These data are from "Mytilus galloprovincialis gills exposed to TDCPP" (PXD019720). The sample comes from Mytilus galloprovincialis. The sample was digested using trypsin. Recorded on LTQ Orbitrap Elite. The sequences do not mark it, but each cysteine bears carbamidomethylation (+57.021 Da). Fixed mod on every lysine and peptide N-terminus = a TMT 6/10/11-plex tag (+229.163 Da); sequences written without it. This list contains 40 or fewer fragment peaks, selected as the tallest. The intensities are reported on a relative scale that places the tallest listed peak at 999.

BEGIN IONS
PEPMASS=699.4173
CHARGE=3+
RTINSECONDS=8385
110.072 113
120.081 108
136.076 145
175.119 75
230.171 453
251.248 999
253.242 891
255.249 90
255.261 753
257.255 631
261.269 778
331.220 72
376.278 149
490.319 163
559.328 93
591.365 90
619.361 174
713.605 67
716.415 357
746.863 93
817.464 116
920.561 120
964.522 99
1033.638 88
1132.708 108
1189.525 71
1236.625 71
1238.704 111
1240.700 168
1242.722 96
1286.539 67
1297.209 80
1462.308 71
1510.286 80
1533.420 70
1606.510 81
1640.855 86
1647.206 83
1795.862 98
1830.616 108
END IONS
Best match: GKFELVFTPEGGK
Assignment confidence: 0.99
Alternatives: n/a
Chemical formula: C90[13C]12H161N18[15N]3O25
Bond coverage: 8 of 12
Measured neutral mass: 2095.230 Da
Peak assignments: 120.081 immonium F | 230.171 whole tag | 376.278 y1 | 490.319 y3 | 619.361 y4 | 716.415 y5 | 817.464 y6 | 920.561 b4 | 964.522 y7 | 1033.638 b5 | 1132.708 b6